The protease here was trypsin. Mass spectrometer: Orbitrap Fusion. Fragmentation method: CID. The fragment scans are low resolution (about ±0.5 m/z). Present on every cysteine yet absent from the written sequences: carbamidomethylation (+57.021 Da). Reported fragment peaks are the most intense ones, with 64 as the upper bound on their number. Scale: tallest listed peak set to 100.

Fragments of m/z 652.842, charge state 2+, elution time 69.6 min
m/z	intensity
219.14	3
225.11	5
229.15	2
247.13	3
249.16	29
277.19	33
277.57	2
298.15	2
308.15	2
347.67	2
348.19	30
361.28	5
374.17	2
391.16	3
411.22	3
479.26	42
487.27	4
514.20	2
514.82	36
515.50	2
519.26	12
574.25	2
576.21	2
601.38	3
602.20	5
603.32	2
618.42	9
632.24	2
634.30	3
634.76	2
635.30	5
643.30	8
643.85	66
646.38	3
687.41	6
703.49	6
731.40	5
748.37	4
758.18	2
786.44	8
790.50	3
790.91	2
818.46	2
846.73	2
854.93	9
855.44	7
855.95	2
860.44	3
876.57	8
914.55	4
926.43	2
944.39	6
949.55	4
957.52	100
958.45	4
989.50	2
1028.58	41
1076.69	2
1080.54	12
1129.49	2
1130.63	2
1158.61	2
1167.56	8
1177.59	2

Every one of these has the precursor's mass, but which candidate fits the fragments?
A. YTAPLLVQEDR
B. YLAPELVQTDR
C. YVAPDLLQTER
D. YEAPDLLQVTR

Best fit: B
b and y ions that find a matching peak: 3 for A, 16 for B, 2 for C and 2 for D.

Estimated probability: 99%
Annotation:
mz,ion
249.16,a2
277.19,b2
348.19,b3
391.16,y3
479.26,y8++
514.82,y9++
519.26,y4
601.38,y5-NH3
618.42,y5
643.85,precursor-H2O++
687.41,b6
731.40,y6
786.44,b7
860.44,y7
914.55,b8
957.52,y8
958.45,y8 isotope
1028.58,y9